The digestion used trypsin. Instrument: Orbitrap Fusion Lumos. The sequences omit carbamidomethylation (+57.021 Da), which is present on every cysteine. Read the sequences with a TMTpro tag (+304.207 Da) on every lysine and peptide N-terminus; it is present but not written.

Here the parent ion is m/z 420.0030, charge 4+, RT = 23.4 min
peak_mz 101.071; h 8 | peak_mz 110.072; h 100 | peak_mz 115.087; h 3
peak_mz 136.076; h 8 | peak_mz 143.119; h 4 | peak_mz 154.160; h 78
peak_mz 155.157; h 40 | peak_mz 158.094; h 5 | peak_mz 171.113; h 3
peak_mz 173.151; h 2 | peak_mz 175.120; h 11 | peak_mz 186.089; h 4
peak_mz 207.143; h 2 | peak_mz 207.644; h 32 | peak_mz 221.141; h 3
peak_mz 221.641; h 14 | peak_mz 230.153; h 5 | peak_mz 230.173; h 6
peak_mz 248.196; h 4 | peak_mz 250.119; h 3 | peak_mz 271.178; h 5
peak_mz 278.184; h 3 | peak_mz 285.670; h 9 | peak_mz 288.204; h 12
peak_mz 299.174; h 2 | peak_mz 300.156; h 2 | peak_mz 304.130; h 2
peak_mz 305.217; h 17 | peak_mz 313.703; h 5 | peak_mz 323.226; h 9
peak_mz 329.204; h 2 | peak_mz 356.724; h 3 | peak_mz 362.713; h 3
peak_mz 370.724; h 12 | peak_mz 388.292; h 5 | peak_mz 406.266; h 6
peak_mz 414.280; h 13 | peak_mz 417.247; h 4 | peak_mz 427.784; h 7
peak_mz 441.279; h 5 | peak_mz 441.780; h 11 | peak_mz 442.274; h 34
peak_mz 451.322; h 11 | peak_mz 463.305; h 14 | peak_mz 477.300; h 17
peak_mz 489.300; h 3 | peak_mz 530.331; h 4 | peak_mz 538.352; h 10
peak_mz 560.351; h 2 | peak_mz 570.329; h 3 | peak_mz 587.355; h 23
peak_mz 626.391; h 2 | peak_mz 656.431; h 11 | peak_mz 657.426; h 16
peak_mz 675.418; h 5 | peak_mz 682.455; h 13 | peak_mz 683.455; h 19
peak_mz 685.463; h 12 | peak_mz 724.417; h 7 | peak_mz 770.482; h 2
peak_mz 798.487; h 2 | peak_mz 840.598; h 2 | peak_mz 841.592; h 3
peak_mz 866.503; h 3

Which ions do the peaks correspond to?
451.322: y1 +K; 538.352: y2 +S; 675.418: y3 +H; 442.274: b1 +H; 221.641: b1++; 278.184: b2++ +L; 626.391: b3 +A; 313.703: b3++; 370.724: b4++ +N; 329.204: y3-H2O++; 414.280: a1; 299.174: int(LAN); 110.072: imm H; 136.076: imm Y; 305.217: cleaved tag

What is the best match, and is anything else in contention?
1. HLANYVHSK, probability 90%

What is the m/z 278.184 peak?
Identity of m/z 278.184: b2++ - the first 2 residues (HL), charge 2+.

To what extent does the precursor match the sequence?
The calculated m/z comes out at 419.9987, for an error of +10.3 ppm.

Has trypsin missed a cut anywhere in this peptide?
No site was missed.